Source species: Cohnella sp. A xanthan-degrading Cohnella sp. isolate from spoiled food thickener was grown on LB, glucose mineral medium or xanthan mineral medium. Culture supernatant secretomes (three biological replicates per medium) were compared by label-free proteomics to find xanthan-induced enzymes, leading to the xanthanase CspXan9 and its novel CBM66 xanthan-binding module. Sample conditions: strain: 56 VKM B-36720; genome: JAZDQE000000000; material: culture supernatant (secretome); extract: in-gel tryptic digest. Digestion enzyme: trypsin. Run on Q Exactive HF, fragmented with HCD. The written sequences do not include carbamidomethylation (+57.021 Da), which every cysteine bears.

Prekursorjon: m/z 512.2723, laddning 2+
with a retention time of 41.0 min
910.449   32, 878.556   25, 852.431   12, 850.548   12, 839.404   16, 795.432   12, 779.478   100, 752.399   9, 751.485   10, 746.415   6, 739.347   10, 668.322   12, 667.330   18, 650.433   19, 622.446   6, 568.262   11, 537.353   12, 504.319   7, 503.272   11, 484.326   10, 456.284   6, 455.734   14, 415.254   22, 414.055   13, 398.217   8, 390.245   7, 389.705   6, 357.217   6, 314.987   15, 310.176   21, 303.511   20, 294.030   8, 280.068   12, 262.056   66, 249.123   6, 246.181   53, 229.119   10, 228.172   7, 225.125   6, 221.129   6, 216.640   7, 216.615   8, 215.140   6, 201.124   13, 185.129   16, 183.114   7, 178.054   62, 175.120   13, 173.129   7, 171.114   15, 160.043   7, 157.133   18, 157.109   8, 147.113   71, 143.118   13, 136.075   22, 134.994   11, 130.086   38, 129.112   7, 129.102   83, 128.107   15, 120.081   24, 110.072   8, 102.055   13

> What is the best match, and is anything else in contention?
LDKVEEYK, confident

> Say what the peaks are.
147.11,y1
310.18,y2
568.26,y4
667.33,y5
795.43,y6
398.22,y6²⁺
910.45,y7
455.73,y7²⁺
229.12,b2
357.22,b3
456.28,b4
129.10,y1-H2O
130.09,y1-NH3
389.71,y6-NH3²⁺
201.12,a2
503.27,parent-H2O²⁺
102.06,imm. E
136.08,imm. Y

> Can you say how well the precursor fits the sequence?
Against the calculated m/z of 512.2715, the error is +1.6 ppm.

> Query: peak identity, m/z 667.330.
The peak at m/z 667.330 is the ion y5, which here means the last 5 residues (VEEYK), charge 1+.